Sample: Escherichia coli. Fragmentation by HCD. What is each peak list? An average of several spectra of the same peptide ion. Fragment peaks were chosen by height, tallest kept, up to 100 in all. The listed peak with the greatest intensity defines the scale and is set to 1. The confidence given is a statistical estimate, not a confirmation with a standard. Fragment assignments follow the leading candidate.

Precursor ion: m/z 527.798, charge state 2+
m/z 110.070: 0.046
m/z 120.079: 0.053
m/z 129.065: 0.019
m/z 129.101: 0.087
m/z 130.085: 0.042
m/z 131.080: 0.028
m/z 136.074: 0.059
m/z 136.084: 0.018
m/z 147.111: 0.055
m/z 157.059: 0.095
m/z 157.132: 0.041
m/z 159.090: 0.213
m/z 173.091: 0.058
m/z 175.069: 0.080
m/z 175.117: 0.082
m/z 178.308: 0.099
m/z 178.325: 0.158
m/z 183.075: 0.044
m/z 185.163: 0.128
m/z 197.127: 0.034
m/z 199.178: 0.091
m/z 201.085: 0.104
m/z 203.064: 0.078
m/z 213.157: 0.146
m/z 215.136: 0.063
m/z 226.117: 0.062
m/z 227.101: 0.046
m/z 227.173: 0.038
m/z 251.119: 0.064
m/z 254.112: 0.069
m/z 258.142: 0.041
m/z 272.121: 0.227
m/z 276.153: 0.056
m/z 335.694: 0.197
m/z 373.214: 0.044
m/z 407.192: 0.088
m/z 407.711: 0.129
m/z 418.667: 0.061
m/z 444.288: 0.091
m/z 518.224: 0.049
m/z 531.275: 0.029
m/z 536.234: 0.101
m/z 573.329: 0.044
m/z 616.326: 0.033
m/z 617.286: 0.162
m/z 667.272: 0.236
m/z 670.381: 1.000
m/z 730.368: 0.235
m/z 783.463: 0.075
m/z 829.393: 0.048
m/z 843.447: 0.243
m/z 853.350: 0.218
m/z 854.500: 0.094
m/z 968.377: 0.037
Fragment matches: 173.091 = a2, 175.117 = y1, 183.075 = b2-H2O, 201.085 = b2, 254.112 = b3-H2O, 272.121 = b3, 335.694 = y6(2+), 444.288 = y4, 573.329 = y5, 670.381 = y6, 783.463 = y7, 854.500 = y8
Rank 1: EAALPEGVLR
Estimated confidence: confident
Other candidates: -
PTMs: none
Theoretical neutral mass: 1053.5819 Da
Explained intensity: 36%
Cleavages seen: 6 of 9
Protein: Multifunctional conjugation protein TraI (traI, P14565)
Species: Escherichia coli